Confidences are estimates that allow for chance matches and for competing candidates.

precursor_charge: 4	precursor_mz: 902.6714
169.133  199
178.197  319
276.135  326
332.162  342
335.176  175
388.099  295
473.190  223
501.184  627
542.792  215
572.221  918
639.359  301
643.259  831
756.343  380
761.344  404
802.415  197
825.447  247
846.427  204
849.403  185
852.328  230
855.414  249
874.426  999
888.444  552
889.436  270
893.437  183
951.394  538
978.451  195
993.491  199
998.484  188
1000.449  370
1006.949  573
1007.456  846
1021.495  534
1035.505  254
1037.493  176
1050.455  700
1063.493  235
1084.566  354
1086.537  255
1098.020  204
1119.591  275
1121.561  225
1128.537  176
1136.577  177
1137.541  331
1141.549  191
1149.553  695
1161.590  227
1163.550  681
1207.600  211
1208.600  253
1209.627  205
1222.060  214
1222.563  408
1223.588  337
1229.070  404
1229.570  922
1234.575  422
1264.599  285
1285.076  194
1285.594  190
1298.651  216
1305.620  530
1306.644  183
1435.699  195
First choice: FRC[Carbamidomethyl]PEALFQPSFLGM[Oxidation]ESC[Carbamidomethyl]GIHETTFNSIM[Carbamidomethyl]K
Certainty: long shot
Observed mass: 3606.656 Da
Assigned peaks: 332.16 -> int. PSF | 335.18 -> y2 | 761.34 -> b6 | 846.43 -> a7 | 874.43 -> b7 | 1007.46 -> b17^2 | 1021.50 -> b8 | 1121.56 -> a9 | 1149.55 -> b9 | 1229.57 -> b10-NH3 | 1264.60 -> y10 | 1285.08 -> y22-H2O^2

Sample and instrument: The biological source of the sample is Homo sapiens. Experimental condition: strain: HEK-293T; material: cells; genotype: Flag-CDK4 overexpression; treatment: anti-Flag immunoprecipitation; time: 48 h after transfection; extract: Flag M2-agarose pull-down, SDS-PAGE. The sample was digested using trypsin. Spectra were acquired by HCD fragmentation; the instrument was Orbitrap Fusion Lumos.